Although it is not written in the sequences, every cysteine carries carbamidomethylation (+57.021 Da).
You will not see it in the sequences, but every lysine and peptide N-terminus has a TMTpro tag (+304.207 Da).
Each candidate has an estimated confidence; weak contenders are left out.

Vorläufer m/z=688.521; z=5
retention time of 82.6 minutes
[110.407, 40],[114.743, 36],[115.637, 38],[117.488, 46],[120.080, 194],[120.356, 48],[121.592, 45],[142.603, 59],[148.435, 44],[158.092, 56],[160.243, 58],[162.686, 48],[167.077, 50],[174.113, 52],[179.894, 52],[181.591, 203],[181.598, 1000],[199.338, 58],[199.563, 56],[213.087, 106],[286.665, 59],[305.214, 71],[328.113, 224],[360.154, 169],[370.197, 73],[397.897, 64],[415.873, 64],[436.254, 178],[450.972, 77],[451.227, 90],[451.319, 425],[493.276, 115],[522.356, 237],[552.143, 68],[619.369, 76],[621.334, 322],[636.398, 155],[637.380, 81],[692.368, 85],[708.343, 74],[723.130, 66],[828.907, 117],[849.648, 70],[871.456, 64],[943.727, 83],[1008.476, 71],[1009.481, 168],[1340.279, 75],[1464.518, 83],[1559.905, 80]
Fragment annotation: 451.319 (y1+) | 621.334 (b3+) | 522.356 (y2+) | 328.113 (int PDD) | 120.080 (Imm-F) | 436.254 (b1+) | 360.154 (int PFD) | 636.398 (y3+) | 828.907 (b14-H3PO4++) | 493.276 (b2+) | 692.368 (b4+) | 619.369 (y3-NH3+) | 305.214 (cleaved tag) | 1008.476 (b17-H3PO4++)
Top hit: MGQAGS(ph)TISNSHAQPFDFPDDSQNAK (50%) or MGQAGST(ph)ISNSHAQPFDFPDDSQNAK (15%) or MGQAGSTISNS(ph)HAQPFDFPDDSQNAK (10%) or MGQAGSTIS(ph)NSHAQPFDFPDDSQNAK (10%)
Organism: Mus musculus

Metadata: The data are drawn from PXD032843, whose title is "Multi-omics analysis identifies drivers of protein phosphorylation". The biological source of the sample is Mus musculus. Recorded for this sample: strain: Collaborative Cross strains (mixed in multiplex); material: heart; treatment: fasted 6 hours; extract: Fe-NTA phosphopeptide enrichment; multiplexed samples: male and female mice of 58 Collaborative Cross strains plus pooled reference. The proteins underwent trypsin digestion. Spectra were acquired by HCD fragmentation.